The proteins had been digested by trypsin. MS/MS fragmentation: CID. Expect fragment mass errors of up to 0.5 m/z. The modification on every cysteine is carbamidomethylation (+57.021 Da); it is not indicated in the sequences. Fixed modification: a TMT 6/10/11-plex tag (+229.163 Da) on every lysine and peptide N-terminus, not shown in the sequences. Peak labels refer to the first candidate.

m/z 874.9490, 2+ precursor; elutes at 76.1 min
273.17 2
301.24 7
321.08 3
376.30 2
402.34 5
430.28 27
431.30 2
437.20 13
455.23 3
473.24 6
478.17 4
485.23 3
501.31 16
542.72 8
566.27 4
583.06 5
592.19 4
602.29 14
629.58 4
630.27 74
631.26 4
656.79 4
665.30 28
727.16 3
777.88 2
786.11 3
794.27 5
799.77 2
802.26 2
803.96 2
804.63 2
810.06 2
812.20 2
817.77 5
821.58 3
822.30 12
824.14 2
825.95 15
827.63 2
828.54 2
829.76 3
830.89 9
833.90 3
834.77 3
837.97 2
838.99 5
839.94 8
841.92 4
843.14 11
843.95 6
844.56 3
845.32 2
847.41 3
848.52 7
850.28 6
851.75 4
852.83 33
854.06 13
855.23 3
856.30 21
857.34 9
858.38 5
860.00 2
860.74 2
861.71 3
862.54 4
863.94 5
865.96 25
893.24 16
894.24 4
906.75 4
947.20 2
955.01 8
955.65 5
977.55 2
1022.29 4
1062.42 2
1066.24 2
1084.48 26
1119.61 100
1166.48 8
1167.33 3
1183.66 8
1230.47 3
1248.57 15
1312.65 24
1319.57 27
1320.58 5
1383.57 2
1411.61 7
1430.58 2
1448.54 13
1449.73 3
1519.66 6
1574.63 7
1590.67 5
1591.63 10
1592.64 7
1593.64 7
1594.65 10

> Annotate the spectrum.
437.20 -> y3, 566.27 -> y4, 665.30 -> y5, 794.27 -> y6, 893.24 -> y7, 1119.61 -> y9, 1248.57 -> y10, 1319.57 -> y11, 1448.54 -> y12, 301.24 -> b1, 430.28 -> b2, 501.31 -> b3, 630.27 -> b4, 856.30 -> b6, 1084.48 -> b8, 1183.66 -> b9, 1312.65 -> b10, 1411.61 -> b11, 1574.63 -> b12, 321.08 -> y2-NH3, 1230.47 -> y10-H2O, 1430.58 -> y12-H2O, 273.17 -> a1, 402.34 -> a2, 473.24 -> a3, 602.29 -> a4, 865.96 -> precursor-H2O 2+, 431.30 -> b2 isotope, 631.26 -> b4 isotope, 857.34 -> b6 isotope, 894.24 -> y7 isotope, 1320.58 -> y11 isotope, 1449.73 -> y12 isotope

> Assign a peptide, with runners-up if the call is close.
AEAEPEVEVEVYR
Certainty: 99%
Lower-ranked matches: none close

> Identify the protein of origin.
Uncharacterized protein KIAA0930 homolog (Q3UE31), residues 73 to 85 (shared; other genes: 2).

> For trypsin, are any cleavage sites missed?
Missed cleavages: none.

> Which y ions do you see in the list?
y3, y4, y5, y6, y7, y9, y10, y11 and y12.